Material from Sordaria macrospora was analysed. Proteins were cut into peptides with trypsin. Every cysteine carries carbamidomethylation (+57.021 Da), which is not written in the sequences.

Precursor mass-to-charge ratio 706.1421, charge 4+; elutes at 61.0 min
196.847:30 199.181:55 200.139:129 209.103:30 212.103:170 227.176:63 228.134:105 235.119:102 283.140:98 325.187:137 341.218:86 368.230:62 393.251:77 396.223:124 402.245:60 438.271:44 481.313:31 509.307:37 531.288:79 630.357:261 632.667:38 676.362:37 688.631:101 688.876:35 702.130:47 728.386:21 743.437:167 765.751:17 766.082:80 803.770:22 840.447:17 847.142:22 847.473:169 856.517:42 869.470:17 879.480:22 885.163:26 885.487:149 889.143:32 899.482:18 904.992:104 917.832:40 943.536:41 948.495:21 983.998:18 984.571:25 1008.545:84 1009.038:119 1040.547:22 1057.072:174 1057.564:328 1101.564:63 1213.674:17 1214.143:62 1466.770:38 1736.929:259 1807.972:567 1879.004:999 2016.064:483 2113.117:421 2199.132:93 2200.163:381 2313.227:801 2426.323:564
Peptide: APNLILSPHAAGGRPQGAEQLIVENLR (99%)
PTMs: none | Chemical formula: C123H205N39O37 | Monoisotopic mass: 2820.5359 Da | Error: +1.2 ppm | Backbone bonds with an ion: 18 of 26 | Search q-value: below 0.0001 | Species: Sordaria macrospora | Stretches of unproven order: A1-P2, G13-R14, P15-E19, N25-R27
Fragment annotation: {"402.245": "y3+", "531.288": "y4+", "630.357": "y5+", "743.437": "y6+", "856.517": "y7+", "984.571": "y8+", "1466.770": "y13+", "840.447": "y15++", "1736.929": "y16+", "1807.972": "y17+", "1879.004": "y18+", "2016.064": "y19+", "1008.545": "y19++", "2113.117": "y20+", "1057.072": "y20++", "2200.163": "y21+", "2313.227": "y22+", "2426.323": "y23+", "1213.674": "y23++", "847.142": "y24+++", "885.163": "y25+++", "283.140": "b3+", "396.223": "b4+", "509.307": "b5+", "943.536": "b9+", "676.362": "y12-H2O++", "368.230": "a4+", "481.313": "a5+", "199.181": "int LI-CO", "200.139": "int NL-CO", "209.103": "int HA", "212.103": "int PN", "227.176": "int LI", "228.134": "int NL", "235.119": "int PH", "325.187": "int PNL", "341.218": "int NLI", "438.271": "int PNLI"}